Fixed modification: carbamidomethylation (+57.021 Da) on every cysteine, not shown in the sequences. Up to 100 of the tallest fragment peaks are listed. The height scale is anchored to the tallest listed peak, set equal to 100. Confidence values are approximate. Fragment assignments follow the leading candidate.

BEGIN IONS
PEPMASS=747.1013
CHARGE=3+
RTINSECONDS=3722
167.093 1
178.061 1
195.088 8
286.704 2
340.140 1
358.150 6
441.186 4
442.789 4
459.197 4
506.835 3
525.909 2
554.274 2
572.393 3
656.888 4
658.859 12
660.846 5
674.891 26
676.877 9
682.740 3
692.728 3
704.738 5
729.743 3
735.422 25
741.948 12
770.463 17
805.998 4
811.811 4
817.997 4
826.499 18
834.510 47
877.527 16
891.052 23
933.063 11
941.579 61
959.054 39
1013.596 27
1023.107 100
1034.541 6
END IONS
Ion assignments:
ion	m/z
y4	572.39
y4(2+)	286.70
y8(2+)	506.84
y12(2+)	741.95
y13(2+) +K	806.00
y14(2+) +G	834.51
y15(2+) +I	891.05
y16(2+) +T	941.58
y17(2+) +Y	1023.11
b2 +GH	195.09
b3 +Y	358.15
b4 +T	459.20
y16-NH3(2+)	933.06
b3-H2O	340.14
b4-H2O	441.19
b5-H2O	554.27
a2	167.09
Likeliest peptide: GHYTIGKEIIDLVLDRIRK, tentative, 45% / GHYTIGKELIDLVLDRIRK, tentative, 45%
Neutral mass: 2238.282 Da

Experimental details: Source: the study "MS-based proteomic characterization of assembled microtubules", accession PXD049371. The sample derives from Bos taurus. Experimental condition: material: assembled microtubules from brain tubulin; treatment: assembly with GDP-tubulin. The proteins underwent trypsin digestion. Data acquired on Q Exactive HF.